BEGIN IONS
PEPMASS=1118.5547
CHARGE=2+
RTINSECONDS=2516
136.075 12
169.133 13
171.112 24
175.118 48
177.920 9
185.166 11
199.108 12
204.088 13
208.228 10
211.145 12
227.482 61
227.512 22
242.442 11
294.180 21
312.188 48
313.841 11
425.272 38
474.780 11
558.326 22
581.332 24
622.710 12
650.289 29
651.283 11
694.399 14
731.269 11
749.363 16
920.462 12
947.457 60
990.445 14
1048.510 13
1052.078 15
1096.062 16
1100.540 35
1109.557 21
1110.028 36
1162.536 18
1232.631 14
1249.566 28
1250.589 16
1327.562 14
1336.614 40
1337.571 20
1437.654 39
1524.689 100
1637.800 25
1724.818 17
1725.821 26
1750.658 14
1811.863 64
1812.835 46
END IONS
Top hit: TPLLSSLSTSSNTPTVTC(+57.02)VDR
Reliability: 99%
Calculated mass: 2235.1053 Da
Precursor error: -4.7 ppm
Protein's organism: Bos taurus
Observed mass: 2235.095 Da
Annotated peaks: 175.118 = y1, 650.289 = y5, 749.363 = y6, 947.457 = y8, 1048.510 = y9, 1162.536 = y10, 1249.566 = y11, 1336.614 = y12, 1437.654 = y13, 1524.689 = y14, 1637.800 = y15, 1724.818 = y16, 1811.863 = y17, 199.108 = b2, 312.188 = b3, 425.272 = b4, 294.180 = b3-H2O, 581.332 = b6-H2O, 171.112 = a2, 1109.557 = p-H2O^2, 1110.028 = p-NH3^2, 211.145 = int PL, 1725.821 = y16 isotope

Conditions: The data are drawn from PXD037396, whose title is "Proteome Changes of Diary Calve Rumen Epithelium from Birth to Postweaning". Organism: Bos taurus. Sample conditions: strain: Holstein; material: rumen epithelium. Enzymatic digestion was performed using trypsin. Acquired on Q Exactive HF with HCD.